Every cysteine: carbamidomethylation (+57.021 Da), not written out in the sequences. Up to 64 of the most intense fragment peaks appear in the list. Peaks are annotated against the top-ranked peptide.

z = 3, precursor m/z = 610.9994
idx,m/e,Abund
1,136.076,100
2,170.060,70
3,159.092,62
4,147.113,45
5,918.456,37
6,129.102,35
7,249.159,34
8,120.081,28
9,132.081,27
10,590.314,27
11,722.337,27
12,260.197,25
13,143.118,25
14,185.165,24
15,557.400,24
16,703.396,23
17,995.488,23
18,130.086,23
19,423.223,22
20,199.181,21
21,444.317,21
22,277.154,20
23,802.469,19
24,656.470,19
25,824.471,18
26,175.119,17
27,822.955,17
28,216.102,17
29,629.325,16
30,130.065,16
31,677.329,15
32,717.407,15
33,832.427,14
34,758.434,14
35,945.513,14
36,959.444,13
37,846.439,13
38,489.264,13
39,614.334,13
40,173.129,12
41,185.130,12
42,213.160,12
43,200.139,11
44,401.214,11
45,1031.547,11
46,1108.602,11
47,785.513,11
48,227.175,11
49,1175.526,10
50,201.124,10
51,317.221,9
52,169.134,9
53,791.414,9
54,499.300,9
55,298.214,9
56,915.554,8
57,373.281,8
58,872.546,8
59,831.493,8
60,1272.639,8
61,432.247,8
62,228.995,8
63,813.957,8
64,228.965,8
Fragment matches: {"y1-H2O+": 129.102, "y1-NH3+": 130.086, "y1+": 147.113, "immonium W": 159.092, "y2+": 260.197, "int LAL": 298.214, "y3+": 373.281, "y4+": 444.317, "y5+": 557.400, "b5+": 614.334, "y6+": 656.470, "y14++": 758.434, "y7+": 785.513, "y15-H2O++": 813.957, "y15++": 822.955, "y8+": 872.546, "b8+": 959.444, "b10+": 1175.526}
First choice: WEGK(me)VTEDSEVLALIK
Posterior probability: 0.70
Alternatives: WEGKVTED(me)SEVLALIK (0.10); WEGKVTE(me)DSEVLALIK (0.05)
Positional isomers that this scan does not fully resolve.
Precursor neutral mass: 1829.976 Da

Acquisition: Conditions of this sample: organism: Metallosphaera javensis and Candidatus Micrarchaeota ARM-1; material: whole cells; treatment: co-culture with symbiont ARM-1. Protease used: trypsin. Acquisition details: instrument Orbitrap Exploris 480, fragmentation HCD.